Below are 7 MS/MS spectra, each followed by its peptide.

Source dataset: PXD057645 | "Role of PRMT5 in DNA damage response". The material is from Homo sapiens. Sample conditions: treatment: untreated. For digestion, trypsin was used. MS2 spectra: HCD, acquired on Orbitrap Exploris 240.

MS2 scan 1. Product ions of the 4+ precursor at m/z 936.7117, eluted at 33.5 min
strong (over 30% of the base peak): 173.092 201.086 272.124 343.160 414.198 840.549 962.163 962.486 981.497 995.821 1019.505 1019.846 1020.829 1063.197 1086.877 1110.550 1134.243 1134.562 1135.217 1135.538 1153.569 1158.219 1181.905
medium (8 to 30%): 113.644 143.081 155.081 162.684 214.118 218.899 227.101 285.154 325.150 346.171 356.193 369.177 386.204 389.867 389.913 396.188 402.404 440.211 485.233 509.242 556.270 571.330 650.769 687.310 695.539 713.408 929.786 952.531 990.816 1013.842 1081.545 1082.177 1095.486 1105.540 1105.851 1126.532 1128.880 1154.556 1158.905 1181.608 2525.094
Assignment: AEAAAAAMATPARPGEAEDAAERPLQDEPAAAAGPGKGR isolated at M+1 (prob. 0.90)
What each peak is:
AA internal 143.081
PG internal 155.081
a2 173.092
b2 201.086
AAA internal 214.118
EP internal 227.101
b3 272.124
AAAA internal 285.154
b4-H2O 325.150
b4 343.160
EPAA internal 369.177
a5 386.204
b5-H2O 396.188
b5 414.198
b6 485.233
b7 556.270
y6 571.330
b8 687.310
y8 713.408
y28 3+ 929.786
y11 952.531
y29 3+ 962.163
y20 2+ 981.497
y30 3+ 995.821
y31 3+ 1019.505
y31 3+ 13C 1019.846
y32 3+ 1063.197
y33 3+ 1086.877
y34 3+ 1110.550
y35 3+ 1134.243
y37 3+ 1181.608

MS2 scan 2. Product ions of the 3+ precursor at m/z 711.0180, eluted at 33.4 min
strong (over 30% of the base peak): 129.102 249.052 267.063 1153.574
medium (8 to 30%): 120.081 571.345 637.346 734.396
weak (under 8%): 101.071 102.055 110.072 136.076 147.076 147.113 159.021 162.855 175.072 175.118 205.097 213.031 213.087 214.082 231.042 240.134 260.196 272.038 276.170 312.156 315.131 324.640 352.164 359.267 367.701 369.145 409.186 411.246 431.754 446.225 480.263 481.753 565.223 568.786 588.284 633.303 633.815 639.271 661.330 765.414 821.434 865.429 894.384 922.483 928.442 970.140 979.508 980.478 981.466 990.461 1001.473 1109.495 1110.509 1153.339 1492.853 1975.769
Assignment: KFGFVDAQKEDMPPEHVR isolated at M+1 (prob. 0.99)
What each peak is:
Q immonium 101.071
E immonium 102.055
H immonium 110.072
F immonium 120.081
y1 175.118
b2 276.170
y6 2+ 367.701
y3 411.246
b4 480.263
b11 2+ 633.303
y5 637.346
y6 734.396
y7 865.429
y8 980.478
y17 2+ 1001.473
y9 1109.495

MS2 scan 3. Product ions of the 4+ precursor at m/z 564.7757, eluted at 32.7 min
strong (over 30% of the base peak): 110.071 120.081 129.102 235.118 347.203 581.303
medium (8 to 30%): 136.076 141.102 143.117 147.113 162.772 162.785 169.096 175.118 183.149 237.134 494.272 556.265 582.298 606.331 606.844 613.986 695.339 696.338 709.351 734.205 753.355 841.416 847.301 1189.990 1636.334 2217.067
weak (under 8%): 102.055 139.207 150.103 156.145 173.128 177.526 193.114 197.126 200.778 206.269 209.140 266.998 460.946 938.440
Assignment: HPGSFDVVHVKDANGN(deam)SFATR (prob. 0.98)
What each peak is:
H immonium 110.071
F immonium 120.081
y1 175.118
VH-CO internal 209.140
b2 235.118
VH internal 237.134
y3 347.203
y4 494.272
y5 581.303
b13 2+ 695.339
y6 696.338
y13 2+ 709.351
y7 753.355
y9 938.440

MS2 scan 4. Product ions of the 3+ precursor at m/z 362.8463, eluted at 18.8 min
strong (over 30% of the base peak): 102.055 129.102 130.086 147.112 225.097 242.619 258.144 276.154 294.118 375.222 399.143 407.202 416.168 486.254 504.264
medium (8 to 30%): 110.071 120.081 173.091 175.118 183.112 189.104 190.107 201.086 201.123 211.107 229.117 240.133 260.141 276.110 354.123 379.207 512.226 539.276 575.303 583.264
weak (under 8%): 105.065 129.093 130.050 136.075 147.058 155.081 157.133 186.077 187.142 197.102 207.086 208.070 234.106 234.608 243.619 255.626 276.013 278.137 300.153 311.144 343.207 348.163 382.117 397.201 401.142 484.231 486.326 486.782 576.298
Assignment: SHC(pam)IAEVEK (prob. 0.90)
What each peak is:
E immonium 102.055
H immonium 110.071
y1-H2O 129.102
y1-NH3 130.086
y1 147.112
AE-CO internal 173.091
a2 197.102
AE internal 201.086
EV-CO internal 201.123
b2-H2O 207.086
EV-H2O internal 211.107
b2 225.097
EV internal 229.117
y2-H2O 258.144
y2 276.154
AEV internal 300.153
y3 375.222
b3 399.143
a4 484.231
y4-H2O 486.254
y4 504.264
b4 512.226
y5 575.303
b5 583.264

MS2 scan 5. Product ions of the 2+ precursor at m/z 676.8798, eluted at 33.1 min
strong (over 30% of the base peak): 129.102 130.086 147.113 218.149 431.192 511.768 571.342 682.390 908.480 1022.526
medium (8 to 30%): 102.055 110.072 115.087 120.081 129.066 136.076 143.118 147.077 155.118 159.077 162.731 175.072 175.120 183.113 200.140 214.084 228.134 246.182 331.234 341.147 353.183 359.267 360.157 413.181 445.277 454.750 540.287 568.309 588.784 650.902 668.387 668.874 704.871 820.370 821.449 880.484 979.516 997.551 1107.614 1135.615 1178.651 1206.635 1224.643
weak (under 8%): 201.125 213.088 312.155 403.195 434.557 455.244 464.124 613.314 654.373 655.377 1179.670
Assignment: (+26)-VGIRETPENLAK (prob. 0.85)
What each peak is:
E immonium 102.055
y1-H2O 129.102
y1-NH3 130.086
y1 147.113
a2 155.118
b2 183.113
y2-H2O 200.140
y2-NH3 201.125
y2 218.149
NL internal 228.134
y3 331.234
PEN internal 341.147
y4 445.277
b8 2+ 454.750
b9 2+ 511.768
b10 2+ 568.309
b6 682.390
a8 880.484
b8 908.480
b9 1022.526
a10 1107.614
b10 1135.615

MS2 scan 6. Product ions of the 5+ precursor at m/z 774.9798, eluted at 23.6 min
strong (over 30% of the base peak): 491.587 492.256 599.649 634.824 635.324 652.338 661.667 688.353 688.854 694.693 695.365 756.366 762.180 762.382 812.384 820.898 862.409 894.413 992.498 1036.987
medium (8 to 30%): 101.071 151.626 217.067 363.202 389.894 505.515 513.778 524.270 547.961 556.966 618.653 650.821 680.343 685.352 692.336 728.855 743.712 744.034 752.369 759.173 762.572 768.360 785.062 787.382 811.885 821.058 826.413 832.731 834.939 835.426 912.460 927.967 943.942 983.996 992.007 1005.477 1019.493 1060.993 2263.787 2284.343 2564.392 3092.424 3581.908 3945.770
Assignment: RPYGRRPQYSNPPVQGEVM(ox)EGADNQGAGEQGRPVR isolated at M+2 (prob. 0.85)
What each peak is:
Q immonium 101.071
b12 3+ 491.587
y10 2+ 513.778
b14 3+ 556.966
b15 3+ 599.649
b16 3+ 618.653
y12 2+ 634.824
y12 2+ 13C 635.324
b17 3+ 661.667
b11 2+ 688.353
b11 2+ 13C 688.854
y13 2+ 692.336
b18 3+ 694.693
b19 3+ 743.712
y15 2+ 756.366
y16-H2O 2+ 811.885
y16-NH3 2+ 812.384
y16 2+ 820.898
b14-NH3 2+ 826.413
b14 2+ 834.939
y17-CH4SO 2+ 862.409
y17 2+ 894.413
y18 2+ 943.942
b17 2+ 992.007
y20 2+ 1036.987

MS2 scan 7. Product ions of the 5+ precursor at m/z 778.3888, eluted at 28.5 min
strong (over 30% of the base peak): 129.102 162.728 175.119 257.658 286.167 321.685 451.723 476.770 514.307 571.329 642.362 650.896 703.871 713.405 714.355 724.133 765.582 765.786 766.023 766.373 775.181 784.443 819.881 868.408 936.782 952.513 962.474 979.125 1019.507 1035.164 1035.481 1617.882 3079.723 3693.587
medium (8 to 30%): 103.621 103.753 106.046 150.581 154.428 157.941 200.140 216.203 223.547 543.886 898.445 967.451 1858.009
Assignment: KAEAAAAAM(ox)ATPARPGEAEDAAERPLQDEPAAAAGPGKGR isolated at M+1 (prob. 0.85) or KAEAAAAAMATPARP(ox)GEAEDAAERPLQDEPAAAAGPGKGR isolated at M+1 (prob. 0.05)
What each peak is (best match):
y1 175.119
b2 200.140
y5 2+ 257.658
y6 2+ 286.167
y7 2+ 321.685
b10 2+ 451.723
y11 2+ 476.770
y5 514.307
y6 571.329
y7 642.362
b15-H2O 2+ 703.871
y8 713.405
y9 784.443
b29 3+ 979.125
y31 3+ 1019.507
b31 3+ 1035.164